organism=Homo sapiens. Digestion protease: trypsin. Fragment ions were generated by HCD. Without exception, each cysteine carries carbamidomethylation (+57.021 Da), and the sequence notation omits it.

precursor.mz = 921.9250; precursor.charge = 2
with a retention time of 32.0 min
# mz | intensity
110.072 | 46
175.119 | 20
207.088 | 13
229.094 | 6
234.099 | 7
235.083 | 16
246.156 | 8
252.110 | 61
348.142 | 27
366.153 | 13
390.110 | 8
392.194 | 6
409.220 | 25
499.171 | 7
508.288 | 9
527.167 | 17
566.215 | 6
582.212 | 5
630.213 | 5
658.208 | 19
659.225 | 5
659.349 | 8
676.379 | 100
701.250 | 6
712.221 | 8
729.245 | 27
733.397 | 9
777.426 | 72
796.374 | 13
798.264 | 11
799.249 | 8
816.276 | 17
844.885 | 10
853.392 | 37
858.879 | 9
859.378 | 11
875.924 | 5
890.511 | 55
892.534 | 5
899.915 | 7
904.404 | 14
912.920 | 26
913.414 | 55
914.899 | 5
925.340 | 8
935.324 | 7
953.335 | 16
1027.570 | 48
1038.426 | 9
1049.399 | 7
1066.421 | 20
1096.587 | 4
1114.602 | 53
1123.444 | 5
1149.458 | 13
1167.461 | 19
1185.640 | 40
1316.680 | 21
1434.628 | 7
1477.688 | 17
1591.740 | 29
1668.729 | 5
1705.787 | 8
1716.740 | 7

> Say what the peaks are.
110.072 = immonium H, 175.119 = y1, 234.099 = b2-H2O, 235.083 = b2-NH3, 246.156 = y2, 252.110 = b2, 390.110 = internal NN(+0.98)C, 392.194 = y3-NH3, 409.220 = y3, 499.171 = a4, 508.288 = y4, 527.167 = b4, 630.213 = a5, 658.208 = b5, 659.349 = y6-NH3, 676.379 = y6, 701.250 = a6, 712.221 = b6-NH3, 729.245 = b6, 777.426 = y7, 796.374 = y14++, 798.264 = b7-H2O, 799.249 = b7-NH3, 816.276 = b7, 844.885 = y15-NH3++, 853.392 = y15++, 890.511 = y8, 912.920 = p-H2O++, 913.414 = p-NH3++, 925.340 = a8, 935.324 = b8-H2O, 953.335 = b8, 1027.570 = y9, 1038.426 = a9, 1049.399 = b9-NH3, 1066.421 = b9, 1096.587 = y10-H2O, 1114.602 = y10, 1149.458 = b10-H2O, 1167.461 = b10, 1185.640 = y11, 1316.680 = y12, 1434.628 = b13, 1591.740 = y14, 1668.729 = b15, 1705.787 = y15

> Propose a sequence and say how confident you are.
- HNN(+0.98)CMASHLTPAVYAR - 99%